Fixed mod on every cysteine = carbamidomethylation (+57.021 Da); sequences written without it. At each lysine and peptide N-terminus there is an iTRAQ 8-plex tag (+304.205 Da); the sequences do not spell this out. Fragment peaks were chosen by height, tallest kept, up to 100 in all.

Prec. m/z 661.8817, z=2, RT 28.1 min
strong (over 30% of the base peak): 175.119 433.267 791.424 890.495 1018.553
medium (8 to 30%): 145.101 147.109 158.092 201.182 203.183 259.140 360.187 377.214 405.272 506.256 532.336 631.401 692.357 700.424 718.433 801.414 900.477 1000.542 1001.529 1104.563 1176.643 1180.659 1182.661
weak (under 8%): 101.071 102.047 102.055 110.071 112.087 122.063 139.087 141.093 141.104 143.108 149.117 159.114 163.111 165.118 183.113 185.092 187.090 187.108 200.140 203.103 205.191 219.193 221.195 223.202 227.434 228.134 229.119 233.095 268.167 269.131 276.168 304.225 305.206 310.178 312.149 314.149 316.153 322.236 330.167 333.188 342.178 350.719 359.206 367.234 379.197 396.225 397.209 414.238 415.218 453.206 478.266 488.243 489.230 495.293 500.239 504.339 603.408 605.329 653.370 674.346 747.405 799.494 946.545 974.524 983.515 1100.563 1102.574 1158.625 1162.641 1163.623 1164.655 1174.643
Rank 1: QVVSVETTR
Certainty: almost certain, 99%
Modifications: only the fixed ones
Molecular formula: C49[13C]7H99N16[15N]O19
Monoisotopic mass: 1321.7508 Da
Precursor error: -1.5 ppm
Share of listed intensity explained: 48%
Bond coverage: 8 of 8
Marked peaks: 175.119 [y1 +R], 276.168 [y2 +T], 377.214 [y3 +T], 506.256 [y4 +E], 605.329 [y5 +V], 692.357 [y6 +S], 791.424 [y7 +V], 890.495 [y8 +V], 433.267 [b1 +Q], 532.336 [b2 +V], 631.401 [b3 +V], 718.433 [b4 +S], 946.545 [b6 +VE], 158.092 [y1-NH3], 259.140 [y2-NH3], 359.206 [y3-H2O], 360.187 [y3-NH3], 488.243 [y4-H2O], 489.230 [y4-NH3], 674.346 [y6-H2O], 700.424 [b4-H2O], 799.494 [b5-H2O], 405.272 [a1], 504.339 [a2], 603.408 [a3], 653.370 [precursor-NH3++], 159.114 [internal VS-CO], 185.092 [internal TT-H2O], 187.108 [internal VS], 203.103 [internal TT], 229.119 [internal VE], 316.153 [internal SVE], 330.167 [internal VET], 415.218 [internal VSVE], 101.071 [Q immonium], 102.055 [E immonium], 112.087 [R-NH3 immonium]

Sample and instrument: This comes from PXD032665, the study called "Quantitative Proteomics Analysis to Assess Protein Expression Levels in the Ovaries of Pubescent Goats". In terms of species, the sample is from Capra hircus. Conditions of this sample: strain: Anhui white goat; material: ovary; itraq mix: prepubertal and pubertal ovaries. Digestion of the proteins employed trypsin. For these measurements the instrument was Q Exactive HF.